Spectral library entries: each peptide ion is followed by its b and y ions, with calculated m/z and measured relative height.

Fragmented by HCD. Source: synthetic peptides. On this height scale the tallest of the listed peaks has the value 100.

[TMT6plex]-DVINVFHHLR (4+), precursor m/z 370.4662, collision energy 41
175.119 19.0 = y1
213.135 3.0 = y3^2
281.664 9.0 = y4^2
288.203 9.0 = y2
345.197 100.0 = b1
355.198 2.0 = y5^2
425.262 23.0 = y3
444.266 33.0 = b2
557.350 3.0 = b3
562.321 12.0 = y4
709.389 8.0 = y5

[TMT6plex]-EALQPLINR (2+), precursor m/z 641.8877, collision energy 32
175.119 24.0 = y1
289.162 5.0 = y2
359.213 24.0 = b1
402.246 8.0 = y3
427.266 3.0 = y7^2
430.250 22.0 = b2
515.330 7.0 = y4
543.334 27.0 = b3
612.383 35.0 = y5
671.393 100.0 = b4
740.441 15.0 = y6
853.525 24.0 = y7
881.529 35.0 = b6
924.562 47.0 = y8
994.613 19.0 = b7
1108.656 17.0 = b8

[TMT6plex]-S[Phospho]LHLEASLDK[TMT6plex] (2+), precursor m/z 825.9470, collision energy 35
376.276 100.0 = y1
397.169 9.0 = b1
491.303 15.0 = y2
571.324 5.0 = y8^2
604.387 12.0 = y3
647.312 5.0 = b3
691.419 20.0 = y4
762.456 30.0 = y5
891.498 31.0 = y6
1004.583 24.0 = y7
1141.641 12.0 = y8

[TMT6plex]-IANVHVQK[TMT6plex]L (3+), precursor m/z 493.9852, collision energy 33
132.102 2.0 = y1
343.254 3.0 = b1
358.747 3.0 = y4^2
382.734 86.0 = b5^2
414.291 6.0 = b2
427.276 18.0 = y5^2
432.269 18.0 = b6^2
476.811 2.0 = y6^2
489.360 28.0 = y2
496.298 12.0 = b7^2
528.334 42.0 = b3
569.351 3.0 = y8^2
617.418 66.0 = y3
627.403 100.0 = b4
716.487 54.0 = y4
764.462 8.0 = b5
853.546 6.0 = y5
863.530 2.0 = b6

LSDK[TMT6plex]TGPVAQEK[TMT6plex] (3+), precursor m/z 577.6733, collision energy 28
201.123 2.9 = b2
316.150 1.5 = b3
317.192 13.2 = y3^2
337.208 4.4 = b4^2
352.711 11.8 = y4^2
376.276 52.9 = y1
387.732 1.5 = b5^2
402.245 7.4 = y5^2
416.242 11.8 = b6^2
450.771 70.6 = y6^2
464.769 16.2 = b7^2
479.282 23.5 = y7^2
505.318 94.1 = y2
514.303 55.9 = b8^2
529.806 5.9 = y8^2
549.821 52.9 = b9^2
613.851 26.5 = b10^2
633.377 97.1 = y3
673.408 11.8 = b4
678.372 13.2 = b11^2
704.414 100.0 = y4
708.435 2.9 = y9^2
765.948 5.9 = y10^2
774.456 14.7 = b5
803.482 13.2 = y5
809.464 2.9 = y11^2
831.477 30.9 = b6
900.535 14.7 = y6
957.557 4.4 = y7
1027.599 7.4 = b8
1058.604 1.5 = y8
1098.636 5.9 = b9

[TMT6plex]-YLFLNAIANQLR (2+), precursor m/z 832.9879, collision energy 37
175.119 43.0 = y1
288.203 7.0 = y2
393.234 100.0 = b1
416.262 5.0 = y3
506.318 67.0 = b2
530.305 7.0 = y4
601.342 16.0 = y5
653.386 60.0 = b3
714.426 12.0 = y6
766.470 32.0 = b4
785.463 19.0 = y7
880.513 36.0 = b5
899.506 39.0 = y8
951.550 52.0 = b6
1012.590 36.0 = y9
1064.634 21.0 = b7
1135.671 11.0 = b8
1159.658 53.0 = y10
1249.714 6.0 = b9
1272.742 48.0 = y11
1377.773 3.0 = b10

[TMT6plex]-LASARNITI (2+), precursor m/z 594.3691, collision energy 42
132.102 16.0 = y1
233.150 50.0 = y2
343.254 77.0 = b1
364.734 100.0 = b5^2
414.291 54.0 = b2
421.756 75.0 = b6^2
423.246 2.0 = y8^2
478.298 17.0 = b7^2
501.323 70.0 = b3
528.822 22.0 = b8^2
572.361 78.0 = b4
616.378 6.0 = y5
687.415 11.0 = y6
728.462 5.0 = b5
774.447 17.0 = y7
842.505 2.0 = b6
845.484 59.0 = y8

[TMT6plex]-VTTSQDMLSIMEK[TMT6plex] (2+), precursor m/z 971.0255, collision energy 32
329.239 45.0 = b1
376.276 100.0 = y1
430.286 22.0 = b2
505.318 23.0 = y2
531.334 18.0 = b3
618.366 15.0 = b4
636.359 36.0 = y3
749.443 18.0 = y4
836.475 33.0 = y5
861.452 57.0 = b6
949.559 23.0 = y6
992.492 21.0 = b7
1080.599 33.0 = y7
1105.576 23.0 = b8
1192.608 17.0 = b9
1195.626 61.0 = y8
1305.692 10.0 = b10
1323.685 9.0 = y9
1410.717 13.0 = y10
1436.733 8.0 = b11
1511.765 10.0 = y11
1565.775 12.0 = b12
1612.812 23.0 = y12

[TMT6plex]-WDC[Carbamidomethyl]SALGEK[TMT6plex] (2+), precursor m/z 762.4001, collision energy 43
376.276 100.0 = y1
416.250 55.0 = b1
505.318 20.0 = y2
562.340 80.0 = y3
675.424 33.0 = y4
691.307 31.0 = b3
746.461 18.0 = y5
778.339 53.0 = b4
833.493 22.0 = y6
849.376 54.0 = b5
962.460 22.0 = b6
1019.482 14.0 = b7
1108.551 20.0 = y8
1148.524 10.0 = b8

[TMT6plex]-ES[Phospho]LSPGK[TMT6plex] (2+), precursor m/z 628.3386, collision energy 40
359.213 46.0 = b1
376.276 22.0 = y1
433.297 9.0 = y2
526.211 6.0 = b2
530.350 100.0 = y3
617.382 41.0 = y4
726.327 2.0 = b4
730.466 17.0 = y5